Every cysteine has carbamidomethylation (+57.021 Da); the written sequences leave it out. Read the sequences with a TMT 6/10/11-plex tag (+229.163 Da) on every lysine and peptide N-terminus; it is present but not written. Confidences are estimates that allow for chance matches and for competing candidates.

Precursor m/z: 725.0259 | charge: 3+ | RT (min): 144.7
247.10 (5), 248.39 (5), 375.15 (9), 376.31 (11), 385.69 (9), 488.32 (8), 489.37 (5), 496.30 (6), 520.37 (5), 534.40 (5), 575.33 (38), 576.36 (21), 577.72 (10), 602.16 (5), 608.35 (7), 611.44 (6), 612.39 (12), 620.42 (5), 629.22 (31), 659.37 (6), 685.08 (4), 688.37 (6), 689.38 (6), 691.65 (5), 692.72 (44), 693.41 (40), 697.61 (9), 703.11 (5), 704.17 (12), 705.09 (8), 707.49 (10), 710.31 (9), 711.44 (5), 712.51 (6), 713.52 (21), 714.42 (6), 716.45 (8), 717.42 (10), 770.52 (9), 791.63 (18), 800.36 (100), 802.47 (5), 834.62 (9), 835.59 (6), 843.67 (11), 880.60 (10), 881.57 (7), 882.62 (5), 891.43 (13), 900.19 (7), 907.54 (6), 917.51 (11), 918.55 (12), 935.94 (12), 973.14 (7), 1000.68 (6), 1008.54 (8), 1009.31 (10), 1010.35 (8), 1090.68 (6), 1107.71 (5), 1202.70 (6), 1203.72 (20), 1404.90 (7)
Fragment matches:
m/z 375.15: y3+
m/z 488.32: y4+
m/z 575.33: y5+
m/z 688.37: y6+
m/z 802.47: y7+
m/z 917.51: y8+
m/z 717.42: b5+
m/z 880.60: b6+
m/z 629.22: b9++
m/z 800.36: b12++
m/z 843.67: b13++
m/z 900.19: b14++
m/z 935.94: b15++
m/z 834.62: b13-H2O++
m/z 881.57: b6+ iso1
Assignment: TSIDAYDNFDNISLAQ(+0.98)R, 0.80
Observed mass: 2172.056 Da

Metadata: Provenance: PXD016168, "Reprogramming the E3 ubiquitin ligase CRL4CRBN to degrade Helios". The sample was obtained from Homo sapiens. Experimental condition: run type: fraction series; strain: Jurkat; material: cells; health: T-cell acute lymphoblastic leukemia cell line; time: 4 hours; tmt channels: vehicle (DMSO) x3, ALV1 1 µM, ALV2 1 µM; fraction: 21. Cleavage enzyme: trypsin. Setup: Orbitrap Fusion Lumos, CID. Fragment m/z values are accurate only to about 0.5.